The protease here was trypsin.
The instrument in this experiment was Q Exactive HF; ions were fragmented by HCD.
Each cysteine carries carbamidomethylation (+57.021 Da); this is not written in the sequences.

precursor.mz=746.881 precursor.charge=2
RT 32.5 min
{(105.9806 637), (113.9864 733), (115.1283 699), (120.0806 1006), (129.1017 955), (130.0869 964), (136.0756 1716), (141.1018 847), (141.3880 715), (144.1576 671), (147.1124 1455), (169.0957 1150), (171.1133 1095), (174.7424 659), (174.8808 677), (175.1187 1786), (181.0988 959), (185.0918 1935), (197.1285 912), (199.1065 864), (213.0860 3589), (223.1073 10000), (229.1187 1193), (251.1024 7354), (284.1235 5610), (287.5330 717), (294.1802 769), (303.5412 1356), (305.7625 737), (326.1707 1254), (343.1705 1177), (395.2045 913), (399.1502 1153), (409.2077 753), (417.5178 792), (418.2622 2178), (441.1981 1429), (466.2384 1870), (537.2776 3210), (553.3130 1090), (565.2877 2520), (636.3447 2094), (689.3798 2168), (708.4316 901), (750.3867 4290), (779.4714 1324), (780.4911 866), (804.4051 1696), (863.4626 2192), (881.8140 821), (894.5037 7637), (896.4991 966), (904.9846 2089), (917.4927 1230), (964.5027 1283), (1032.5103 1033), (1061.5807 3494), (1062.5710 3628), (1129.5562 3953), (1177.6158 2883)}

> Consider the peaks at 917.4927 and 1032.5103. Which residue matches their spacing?
Subtraction gives 115.0176, which matches the residue mass of aspartate (D) (115.0269).

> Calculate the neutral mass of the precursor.
1491.747 Da, obtained as 2 × (m/z − 1.00728).

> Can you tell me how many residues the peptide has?
14 residues long.

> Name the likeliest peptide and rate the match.
SYLPDIDGVDTGIK
Chance of being right: 99%

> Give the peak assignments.
223.1073 is a2 | 251.1024 is b2 | 1129.5562 is y11 | 565.2877 is y11^2 | 418.2622 is y4 | 689.3798 is y7 | 136.0756 is Y immonium | 804.4051 is y8 | 147.1124 is y1 | 441.1981 is PDID internal | 326.1707 is LPD internal | 917.4927 is y9 | 1032.5103 is y10 | 130.0869 is y1-17 | 129.1017 is y1-18

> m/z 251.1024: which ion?
The ion observed at m/z 251.1024 is b2. It represents the first 2 residues (SY), charge 1+.

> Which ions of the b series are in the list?
b2.